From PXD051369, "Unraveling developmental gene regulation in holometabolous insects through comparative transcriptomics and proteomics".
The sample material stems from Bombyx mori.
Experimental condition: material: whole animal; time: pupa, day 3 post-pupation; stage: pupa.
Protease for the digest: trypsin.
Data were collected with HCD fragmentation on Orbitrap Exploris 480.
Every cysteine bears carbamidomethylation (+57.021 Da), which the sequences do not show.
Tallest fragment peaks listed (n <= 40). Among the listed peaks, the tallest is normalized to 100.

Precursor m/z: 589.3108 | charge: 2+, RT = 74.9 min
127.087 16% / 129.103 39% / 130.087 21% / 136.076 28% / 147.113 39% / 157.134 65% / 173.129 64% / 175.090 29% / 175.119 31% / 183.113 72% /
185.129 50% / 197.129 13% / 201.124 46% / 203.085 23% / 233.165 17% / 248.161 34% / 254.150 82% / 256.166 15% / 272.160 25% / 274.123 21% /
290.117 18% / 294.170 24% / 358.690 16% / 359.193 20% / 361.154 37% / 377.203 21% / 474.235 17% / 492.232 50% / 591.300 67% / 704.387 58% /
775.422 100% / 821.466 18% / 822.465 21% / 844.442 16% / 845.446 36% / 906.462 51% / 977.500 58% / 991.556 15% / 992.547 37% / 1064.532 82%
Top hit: ISAMAIVDETK
ID confidence: confident
Mods: none | Elemental formula: C50H88N12O18S | Precursor error: +0.9 ppm | Intensity explained: 80% | Bonds covered: 10 of 10 | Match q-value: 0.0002 | Protein match: protein-glutamine gamma-glutamyltransferase (A0A8R2R716) | Location: 575-585 | Species: Bombyx mori | Neutral mass: 1176.607 Da
Explained peaks: 147.113 -> y1 | 248.161 -> y2 | 377.203 -> y3 | 492.232 -> y4 | 591.300 -> y5 | 704.387 -> y6 | 775.422 -> y7 | 906.462 -> y8 | 977.500 -> y9 | 1064.532 -> y10 | 201.124 -> b2 | 272.160 -> b3 | 474.235 -> b5 | 129.103 -> y1-18 | 130.087 -> y1-17 | 359.193 -> y3-18 | 183.113 -> b2-18 | 254.150 -> b3-18 | 173.129 -> a2 | 157.134 -> int. AI-28 | 175.090 -> int. AM-28 | 185.129 -> int. AI | 203.085 -> int. AM | 274.123 -> int. AMA | 290.117 -> int. SAM | 361.154 -> int. SAMA